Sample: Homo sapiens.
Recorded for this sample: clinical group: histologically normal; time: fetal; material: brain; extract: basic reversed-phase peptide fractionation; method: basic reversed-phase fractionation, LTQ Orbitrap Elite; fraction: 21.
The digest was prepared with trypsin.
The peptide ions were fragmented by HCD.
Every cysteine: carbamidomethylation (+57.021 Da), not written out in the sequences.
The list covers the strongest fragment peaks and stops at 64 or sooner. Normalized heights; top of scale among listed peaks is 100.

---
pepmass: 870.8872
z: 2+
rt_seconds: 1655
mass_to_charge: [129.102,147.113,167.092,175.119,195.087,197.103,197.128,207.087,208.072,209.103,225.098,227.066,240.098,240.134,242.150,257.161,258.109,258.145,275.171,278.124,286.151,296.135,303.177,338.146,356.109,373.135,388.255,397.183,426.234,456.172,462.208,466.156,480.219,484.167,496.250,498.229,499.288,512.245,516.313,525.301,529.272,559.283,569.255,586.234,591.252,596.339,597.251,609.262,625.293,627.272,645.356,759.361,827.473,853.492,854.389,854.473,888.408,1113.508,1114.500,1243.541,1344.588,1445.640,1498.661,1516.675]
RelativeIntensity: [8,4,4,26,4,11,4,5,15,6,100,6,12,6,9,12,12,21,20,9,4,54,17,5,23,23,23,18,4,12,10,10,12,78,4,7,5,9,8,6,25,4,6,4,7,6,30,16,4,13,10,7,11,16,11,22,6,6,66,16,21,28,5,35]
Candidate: SHATTEPEQ[Deamidated]TEPEQR
Probability: 0.99
PTMs: deamidation on Q9
Matched intensity: 54%
From protein: Microtubule-associated protein 1A (MAP1A, P78559)
Protein positions: 1940-1954
Taxon: Homo sapiens
Neutral mass: 1739.760 Da
Ion assignments: 175.119 (y1); 197.103 (a2); 207.087 (b2-18); 209.103 (int HA); 225.098 (b2); 240.098 (int EQ-18); 258.109 (int EQ); 278.124 (b3-18); 286.151 (y2-17); 296.135 (b3); 303.177 (y2); 397.183 (b4); 480.219 (b5-18); 498.229 (b5); 512.245 (y4-17); 529.272 (y4); 586.234 (int PEQ[Deamidated]TE); 609.262 (b6-18); 627.272 (b6); 759.361 (y6); 888.408 (y7); 1114.500 (y9); 1243.541 (y10); 1344.588 (y11); 1445.640 (y12); 1498.661 (y13-18); 1516.675 (y13)